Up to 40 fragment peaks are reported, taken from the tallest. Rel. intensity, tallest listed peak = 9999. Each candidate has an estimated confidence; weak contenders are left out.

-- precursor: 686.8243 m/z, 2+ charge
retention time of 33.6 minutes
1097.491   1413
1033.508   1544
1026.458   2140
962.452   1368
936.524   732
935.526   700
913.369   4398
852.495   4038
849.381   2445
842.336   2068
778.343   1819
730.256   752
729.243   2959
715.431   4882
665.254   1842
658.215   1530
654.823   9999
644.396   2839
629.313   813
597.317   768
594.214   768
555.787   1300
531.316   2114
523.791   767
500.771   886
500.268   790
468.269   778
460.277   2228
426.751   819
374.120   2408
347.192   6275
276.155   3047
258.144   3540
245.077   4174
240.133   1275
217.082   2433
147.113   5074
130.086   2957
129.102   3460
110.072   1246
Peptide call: DEEM[Oxidation]HALAIAEK (0.99)
PTMs: oxidation on M4 | Molecular formula: C57H93N15O22S | Error: +0.0 ppm | Backbone bonds with an ion: 11 of 11 | Measured neutral mass: 1371.634 Da | Order taken from the database: none
Ion assignments: imm H (110.072); y1-H2O (129.102); y1-NH3 (130.086); y1 (147.113); a2 (217.082); b2 (245.077); y2-H2O (258.144); y2 (276.155); y3 (347.192); b3 (374.120); y8^2 (426.751); y4 (460.277); y9-CH4SO^2 (468.269); y9^2 (500.268); y9^2 M+1 (500.771); y5 (531.316); y10-H2O^2 (555.787); b5-CH4SO (594.214); y11^2 (629.313); y6 (644.396); parent-CH4SO^2 (654.823); b5 (658.215); b6-CH4SO (665.254); y7 (715.431); b6 (729.243); b7 (842.336); y8 (852.495); b8 (913.369); y9-CH4SO (935.526); y9-CH4SO M+1 (936.524); b9-CH4SO (962.452); b9 (1026.458); b10 (1097.491)

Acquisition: Organism of origin: Homo sapiens. The sample was digested using trypsin. The experiment used HCD for fragmentation.